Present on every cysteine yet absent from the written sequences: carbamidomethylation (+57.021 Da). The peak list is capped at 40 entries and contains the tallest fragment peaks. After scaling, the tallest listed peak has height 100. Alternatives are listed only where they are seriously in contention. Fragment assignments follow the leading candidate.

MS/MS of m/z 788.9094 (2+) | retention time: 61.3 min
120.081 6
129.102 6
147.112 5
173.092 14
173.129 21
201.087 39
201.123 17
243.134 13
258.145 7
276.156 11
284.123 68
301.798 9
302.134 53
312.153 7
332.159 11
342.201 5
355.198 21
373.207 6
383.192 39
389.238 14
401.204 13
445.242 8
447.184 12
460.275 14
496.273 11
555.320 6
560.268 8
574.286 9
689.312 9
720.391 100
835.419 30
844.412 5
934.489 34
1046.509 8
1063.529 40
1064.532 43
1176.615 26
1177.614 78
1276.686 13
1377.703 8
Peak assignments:
  720.391 y6
  284.123 b3-H2O
  302.134 b3
  1064.532 y9+i
  1063.529 y9
  201.087 b2
  383.192 b4-H2O
  934.489 y8
  835.419 y7
  1176.615 y10
  173.129 int(TV-CO)
  201.123 int(TV)
  460.275 y4
  389.238 y3
  173.092 a2
  243.134 int(LE)
  401.204 b4
  447.184 int(DPYA)
  332.159 int(PYA)
  276.156 y2
  496.273 b5-H2O
  574.286 int(PYAIE)
  445.242 int(PYAI)
  1046.509 y9-NH3
  258.145 y2-H2O
  312.153 int(VDP)
  129.102 y1-H2O
  373.207 a4
  342.201 int(VLE)
  147.112 y1
Top candidate: AETVLEVDPYAIEK [near certain, 99%]
Calculated monoisotopic mass: 1575.8032 Da | Precursor error: +0.7 ppm | Bond coverage: 11 of 13 | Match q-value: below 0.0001 | Protein match: Peptidase M20 dimerisation domain-containing protein (SMACR_03339, A0A8S8ZIS1) | Protein's organism: Sordaria macrospora | Observed mass: 1575.804 Da | Order not shown by the fragments: A1-E2, P9-Y10

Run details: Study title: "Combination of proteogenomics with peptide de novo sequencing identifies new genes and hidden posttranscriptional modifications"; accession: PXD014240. The biological material was derived from Sordaria macrospora. Sample conditions: strain: R19027 (wild type); genotype: wild type; genome: PRJNA391581; material: mycelium; time: 7 days; medium: BMM liquid medium; method: trypsin digestion, pH 8. Enzyme used for proteolysis: trypsin.